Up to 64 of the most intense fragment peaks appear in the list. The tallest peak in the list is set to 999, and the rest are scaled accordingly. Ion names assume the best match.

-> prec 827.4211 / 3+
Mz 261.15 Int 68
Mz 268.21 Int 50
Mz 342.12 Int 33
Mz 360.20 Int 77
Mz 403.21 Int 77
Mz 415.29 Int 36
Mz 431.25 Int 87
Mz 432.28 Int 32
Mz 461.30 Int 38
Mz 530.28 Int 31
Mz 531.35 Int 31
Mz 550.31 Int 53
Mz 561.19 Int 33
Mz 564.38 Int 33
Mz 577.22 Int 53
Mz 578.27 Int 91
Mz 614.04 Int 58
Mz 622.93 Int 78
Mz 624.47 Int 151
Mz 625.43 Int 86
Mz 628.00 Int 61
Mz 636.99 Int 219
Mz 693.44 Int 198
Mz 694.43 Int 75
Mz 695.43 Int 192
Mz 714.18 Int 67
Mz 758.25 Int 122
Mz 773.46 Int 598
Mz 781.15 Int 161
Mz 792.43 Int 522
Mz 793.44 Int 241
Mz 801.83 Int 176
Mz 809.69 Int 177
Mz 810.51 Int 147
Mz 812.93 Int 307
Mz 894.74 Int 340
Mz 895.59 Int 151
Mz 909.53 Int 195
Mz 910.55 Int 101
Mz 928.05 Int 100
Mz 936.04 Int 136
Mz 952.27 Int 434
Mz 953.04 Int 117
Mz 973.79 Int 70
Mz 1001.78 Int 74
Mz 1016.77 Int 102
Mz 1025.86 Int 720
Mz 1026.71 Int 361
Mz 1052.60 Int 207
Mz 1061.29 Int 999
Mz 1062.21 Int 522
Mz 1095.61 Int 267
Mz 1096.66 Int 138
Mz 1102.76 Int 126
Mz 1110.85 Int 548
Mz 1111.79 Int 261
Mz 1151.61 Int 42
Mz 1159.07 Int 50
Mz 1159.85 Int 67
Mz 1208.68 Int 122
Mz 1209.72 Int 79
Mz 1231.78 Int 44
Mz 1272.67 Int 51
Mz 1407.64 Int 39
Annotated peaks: b(2) at 261.15 | b(3) at 360.20 | b(4) at 431.25 | b(4) M+1 at 432.28 | y(4) at 461.30 | a(5) at 550.31 | b(5) at 578.27 | y(5) at 624.47 | b(11)-H2O 2+ at 628.00 | b(11) 2+ at 636.99 | b(6) or b(12) 2+ at 693.44 | y(6) at 695.43 | y(20) 3+ at 773.46 | y(13) 2+ at 781.15 | y(15) 2+ at 894.74 | y(8) at 909.53 | y(8) M+1 at 910.55 | y(16) 2+ at 952.27 | y(17)-H2O 2+ at 1016.77 | y(17) 2+ at 1025.86 | y(18) 2+ at 1061.29 | y(9) at 1095.61 | y(9) M+1 at 1096.66 | y(19) 2+ at 1110.85 | y(10) at 1208.68 | y(10) M+1 at 1209.72 | b(11) at 1272.67
Ranked matches:
- YPVAFDNINTHIE(+57.02)TLAYNSLK (medium)
Precursor neutral mass: 2479.241 Da

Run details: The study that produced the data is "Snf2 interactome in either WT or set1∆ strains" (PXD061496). This sample is of Saccharomyces cerevisiae origin. The proteins had been digested by trypsin. MS/MS acquired on Orbitrap Fusion. Fragment masses are of low resolution, good to about 0.5 m/z.